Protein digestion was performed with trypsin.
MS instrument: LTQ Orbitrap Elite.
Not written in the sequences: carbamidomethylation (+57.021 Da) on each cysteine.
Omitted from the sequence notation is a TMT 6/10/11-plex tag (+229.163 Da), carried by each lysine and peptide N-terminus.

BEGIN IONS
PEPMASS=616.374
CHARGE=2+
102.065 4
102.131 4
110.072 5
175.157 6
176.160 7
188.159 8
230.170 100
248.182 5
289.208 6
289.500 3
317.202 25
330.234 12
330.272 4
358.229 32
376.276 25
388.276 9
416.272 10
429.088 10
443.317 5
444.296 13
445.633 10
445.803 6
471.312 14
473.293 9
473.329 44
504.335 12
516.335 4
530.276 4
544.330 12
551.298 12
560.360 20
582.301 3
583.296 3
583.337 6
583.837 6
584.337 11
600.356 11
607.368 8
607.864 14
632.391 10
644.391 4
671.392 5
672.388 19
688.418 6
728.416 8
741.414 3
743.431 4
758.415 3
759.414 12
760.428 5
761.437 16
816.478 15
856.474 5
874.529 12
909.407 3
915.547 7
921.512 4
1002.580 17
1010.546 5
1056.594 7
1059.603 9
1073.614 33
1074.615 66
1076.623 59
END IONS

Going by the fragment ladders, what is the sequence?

The 2+ precursor ion, m/z 616.374, has neutral mass 1230.733 Da.

y ladder (C-terminus first), start = water + proton (19.018):
y1 376.276: +357.258 = K(+229.16)
y2 473.329: +97.053 = P
y3 560.360: +87.031 = S
y4 688.418: +128.058 = Q
y? 816.478: +128.060 = possibly Q, or A + G (order not shown)
y? 915.547: +99.069 = V
The whole peptide (MH+) lies 316.19 above the last y ion, matching S with the terminal +229.16

Here is the b series, read from the N-terminus and starting from a proton (1.007):
b1 317.202: +316.195 = S with the terminal +229.16
b2 416.272: +99.070 = V
b3 473.293: +57.021 = G
b4 544.330: +71.037 = A
b5 672.388: +128.058 = Q
b6 759.414: +87.026 = S
b7 856.474: +97.060 = P
The whole peptide (MH+ - H2O) lies 357.26 above the last b ion, matching K(+229.16)

The matching peptide is SVGAQSPK; 1230.734 Da is its calculated mass.

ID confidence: 0.99
Peak labels:
m/z 376.276: y1
m/z 473.329: y2
m/z 560.360: y3
m/z 688.418: y4
m/z 816.478: y6
m/z 915.547: y7
m/z 317.202: b1
m/z 416.272: b2
m/z 473.293: b3
m/z 544.330: b4
m/z 672.388: b5
m/z 759.414: b6
m/z 856.474: b7
m/z 671.392: y4-NH3
m/z 741.414: b6-H2O
m/z 289.208: a1
m/z 388.276: a2
m/z 516.335: a4
m/z 644.391: a5
m/z 607.368: precursor-H2O²⁺
m/z 607.864: precursor-NH3²⁺
m/z 230.170: tag ion